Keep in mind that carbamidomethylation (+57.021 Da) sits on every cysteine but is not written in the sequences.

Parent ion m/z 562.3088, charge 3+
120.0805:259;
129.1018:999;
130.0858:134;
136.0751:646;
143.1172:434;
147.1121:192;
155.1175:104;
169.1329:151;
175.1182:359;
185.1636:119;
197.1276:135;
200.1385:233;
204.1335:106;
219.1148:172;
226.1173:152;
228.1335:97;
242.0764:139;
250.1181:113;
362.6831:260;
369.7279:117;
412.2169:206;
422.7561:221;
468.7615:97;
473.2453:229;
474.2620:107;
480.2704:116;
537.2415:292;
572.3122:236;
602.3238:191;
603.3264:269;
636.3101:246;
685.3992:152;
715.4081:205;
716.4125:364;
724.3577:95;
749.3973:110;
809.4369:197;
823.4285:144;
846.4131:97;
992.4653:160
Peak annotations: 175.1182 -> y1; 362.6831 -> b6++; 412.2169 -> b7++; 468.7615 -> b8++; 473.2453 -> y5-CH4SO; 537.2415 -> y5; 572.3122 -> y6-CH4SO; 636.3101 -> y6; 685.3992 -> y7-CH4SO; 724.3577 -> b6; 749.3973 -> y7; 823.4285 -> b7
Peptide matches:
1. KSEIHEVILVGGM(ox)TR (very likely, 90%)
Mass error: +4.0 ppm
Protein match: Molecular chaperone DnaK (PTTT1_LOCUS3338, A0A8J9T522)
Residues: 10-24
Taxon: Phaeodactylum tricornutum

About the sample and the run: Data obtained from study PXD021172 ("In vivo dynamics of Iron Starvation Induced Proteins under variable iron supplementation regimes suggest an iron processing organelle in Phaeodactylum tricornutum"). The sample material stems from Phaeodactylum tricornutum. Experimental condition: material: cells. Protein digestion was performed with trypsin. These spectra were measured on Q Exactive Plus.